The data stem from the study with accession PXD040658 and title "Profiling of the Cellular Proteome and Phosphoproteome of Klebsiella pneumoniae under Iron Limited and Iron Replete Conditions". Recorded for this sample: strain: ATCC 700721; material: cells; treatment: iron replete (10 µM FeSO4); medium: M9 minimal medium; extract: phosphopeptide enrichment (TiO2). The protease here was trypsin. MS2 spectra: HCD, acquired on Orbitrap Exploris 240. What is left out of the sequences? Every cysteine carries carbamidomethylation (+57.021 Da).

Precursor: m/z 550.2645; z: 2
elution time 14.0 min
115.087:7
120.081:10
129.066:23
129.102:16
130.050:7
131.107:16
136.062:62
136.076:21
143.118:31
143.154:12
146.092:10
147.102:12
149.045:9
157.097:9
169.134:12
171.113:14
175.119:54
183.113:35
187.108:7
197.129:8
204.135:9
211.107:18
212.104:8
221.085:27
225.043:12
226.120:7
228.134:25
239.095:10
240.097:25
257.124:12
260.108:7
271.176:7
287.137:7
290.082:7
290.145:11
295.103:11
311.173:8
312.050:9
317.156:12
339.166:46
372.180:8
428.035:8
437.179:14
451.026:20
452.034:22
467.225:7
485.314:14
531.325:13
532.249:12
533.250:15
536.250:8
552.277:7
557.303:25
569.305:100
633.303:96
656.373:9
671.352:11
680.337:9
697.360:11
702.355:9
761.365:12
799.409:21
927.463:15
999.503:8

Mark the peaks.
mz,ion
175.119,y1 +R
290.145,y2 +D
437.179,y3 +M[Oxidation]
536.250,y4 +V
633.303,y5 +P
317.156,y5^2
761.365,y6 +Q
211.107,b2 +[Gln->pyro-Glu]-QV
339.166,b3 +Q
467.225,b4 +Q
569.305,y5-CH4SO
697.360,y6-CH4SO
372.180,y6-H2O^2
183.113,a2
311.173,a3

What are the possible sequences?
[Gln->pyro-Glu]-QVQQPVM[Oxidation]DR [very high]
Probably co-isolated: GLGAGANPEVGR/2 at m/z 549.29, with b2 171.113, b3 228.134, y5 557.303, y6 671.352, y8 799.409, y10 927.463